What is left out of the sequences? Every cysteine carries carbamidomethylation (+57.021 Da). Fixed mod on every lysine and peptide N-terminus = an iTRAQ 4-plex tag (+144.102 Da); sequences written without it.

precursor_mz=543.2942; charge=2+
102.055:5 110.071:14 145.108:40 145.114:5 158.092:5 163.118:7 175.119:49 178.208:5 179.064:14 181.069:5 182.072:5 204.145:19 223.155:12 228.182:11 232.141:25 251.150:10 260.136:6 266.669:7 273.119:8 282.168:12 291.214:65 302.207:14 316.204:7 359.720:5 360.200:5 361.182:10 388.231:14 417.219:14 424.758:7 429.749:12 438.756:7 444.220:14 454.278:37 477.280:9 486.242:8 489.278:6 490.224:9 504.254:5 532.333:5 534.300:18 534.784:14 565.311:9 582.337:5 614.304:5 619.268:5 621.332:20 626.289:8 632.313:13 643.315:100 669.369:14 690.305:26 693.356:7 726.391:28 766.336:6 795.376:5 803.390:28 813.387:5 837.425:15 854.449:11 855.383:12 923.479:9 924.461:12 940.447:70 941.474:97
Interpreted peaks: {"y1 +K": 291.214, "y2 +Y": 454.278, "y3 +Q": 582.337, "y4 +S": 669.369, "y5 +G": 726.391, "y6 +Q": 854.449, "b1 +S": 232.141, "b2 +Q": 360.200, "b3 +G": 417.219, "b4 +S": 504.254, "b5 +Q": 632.313, "b6 +Y": 795.376, "y3-NH3": 565.311, "y6-NH3": 837.425, "b4-H2O": 486.242, "b5-H2O": 614.304, "a1": 204.145, "prec-NH3^2+": 534.784, "int. QGS": 273.119, "whole tag": 145.108}
Likeliest peptide: SQGSQYK (likely, 70%)
Precursor neutral mass: 1084.574 Da

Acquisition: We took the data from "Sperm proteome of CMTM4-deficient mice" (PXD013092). The material is from Mus musculus. Conditions of this sample: material: sperm; itraq mix: Cmtm4 knockout and wild type. Digest: trypsin. Measurements were performed with Q Exactive as the instrument.